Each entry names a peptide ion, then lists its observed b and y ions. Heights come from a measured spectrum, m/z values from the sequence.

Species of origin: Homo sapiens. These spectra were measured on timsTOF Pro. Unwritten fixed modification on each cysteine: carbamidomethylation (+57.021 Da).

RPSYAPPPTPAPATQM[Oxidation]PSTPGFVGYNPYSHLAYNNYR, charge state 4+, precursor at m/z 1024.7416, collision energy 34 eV
  336.677 86 <b6^2+>
  385.203 41 <b7^2+>
  566.268 62 <y4>
  568.298 58 <b11^2+>
  575.294 31 <b5>
  616.825 60 <b12^2+>
  652.343 71 <b13^2+>
  702.867 39 <b14^2+>
  729.331 38 <y5>
  756.355 34 <y12^2+>
  769.399 31 <b7>
  800.369 9 <y6>
  840.414 100 <b16^2+>
  888.941 26 <b17^2+>
  967.500 40 <b9>
  989.466 41 <y16^2+>
  1066.503 49 <y18^2+>
  1117.027 34 <y19^2+>
  1135.589 18 <b11>
  1137.544 47 <y9>
  1209.069 38 <y21^2+>
  1211.597 46 <b24^2+>
  1282.587 50 <y22^2+>
  1293.128 25 <b25^2+>
  1303.679 42 <b13>
  1397.660 20 <y11>
  1481.185 60 <y26^2+>
  1511.703 19 <y12>

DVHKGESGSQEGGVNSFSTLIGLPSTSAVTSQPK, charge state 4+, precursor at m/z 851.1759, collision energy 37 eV
  244.166 13 <y2>
  352.162 3 <b3>
  503.264 27 <y10^2+>
  513.236 34 <b10^2+>
  551.791 100 <y11^2+>
  560.304 16 <y5>
  577.757 21 <b11^2+>
  659.372 21 <y6>
  666.321 9 <b6>
  684.313 25 <b14^2+>
  730.409 13 <y7>
  741.334 20 <b15^2+>
  784.850 27 <b16^2+>
  810.374 22 <b8>
  817.441 19 <y8>
  858.385 15 <b17^2+>
  897.406 16 <b9>
  901.901 35 <b18^2+>
  918.489 18 <y9>
  952.424 30 <b19^2+>
  1005.521 28 <y10>
  1008.966 10 <b20^2+>
  1094.019 18 <b22^2+>
  1102.574 24 <y11>
  1150.561 14 <b23^2+>
  1154.507 11 <b11>
  1211.529 15 <b12>
  1272.679 3 <y13>
  1385.763 13 <y14>

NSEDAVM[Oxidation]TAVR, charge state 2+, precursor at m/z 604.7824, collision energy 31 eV
  345.224 66 <y3>
  446.152 37 <b4>
  446.272 71 <y4>
  517.189 66 <b5>
  593.308 66 <y5>
  616.257 36 <b6>
  692.376 100 <y6>
  763.413 31 <y7>
  878.440 99 <y8>
  1007.483 31 <y9>
  1094.515 29 <y10>

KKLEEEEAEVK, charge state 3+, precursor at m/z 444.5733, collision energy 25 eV
  246.181 100 <y2>
  370.281 67 <b3>
  375.224 99 <y3>
  379.208 89 <b6^2+>
  446.261 91 <y4>
  499.324 50 <b4>
  575.304 78 <y5>
  593.304 86 <b10^2+>
  602.309 55 <y10^2+>
  628.366 67 <b5>
  704.346 46 <y6>
  757.409 75 <b6>
  833.389 70 <y7>
  886.452 65 <b7>
  957.489 24 <b8>
  962.431 48 <y8>

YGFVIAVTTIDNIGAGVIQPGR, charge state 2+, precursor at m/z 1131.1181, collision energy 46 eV
  329.193 98 <y3>
  457.252 56 <y4>
  467.229 100 <b4>
  570.336 75 <y5>
  580.313 42 <b5>
  651.350 67 <b6>
  750.419 39 <b7>
  797.463 79 <y8>
  854.484 59 <y9>
  967.568 65 <y10>
  1196.638 44 <y12>
  1511.818 49 <y15>
  1592.832 65 <b16>
  1691.900 86 <b17>

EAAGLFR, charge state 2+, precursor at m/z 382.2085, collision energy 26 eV
  322.187 83 <y2>
  329.146 100 <b4>
  435.271 85 <y3>
  492.293 58 <y4>
  563.330 60 <y5>

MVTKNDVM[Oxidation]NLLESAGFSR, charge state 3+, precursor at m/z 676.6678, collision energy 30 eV
  262.151 40 <y2>
  394.702 61 <b7^2+>
  460.259 48 <b4>
  466.241 45 <y4>
  468.220 41 <b8^2+>
  525.241 50 <b9^2+>
  537.278 32 <y5>
  547.285 53 <y10^2+>
  581.783 43 <b10^2+>
  624.310 42 <y6>
  670.337 24 <y12^2+>
  689.329 13 <b6>
  702.847 100 <b12^2+>
  753.353 35 <y7>
  866.437 46 <y8>
  935.432 31 <b8>
  1049.475 25 <b9>

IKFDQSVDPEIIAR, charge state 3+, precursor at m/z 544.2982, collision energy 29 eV
  359.240 38 <y3>
  389.255 41 <b3>
  467.237 75 <b8^2+>
  472.324 72 <y4>
  601.367 78 <y5>
  698.420 43 <y6>
  719.372 55 <b6>
  813.446 100 <y7>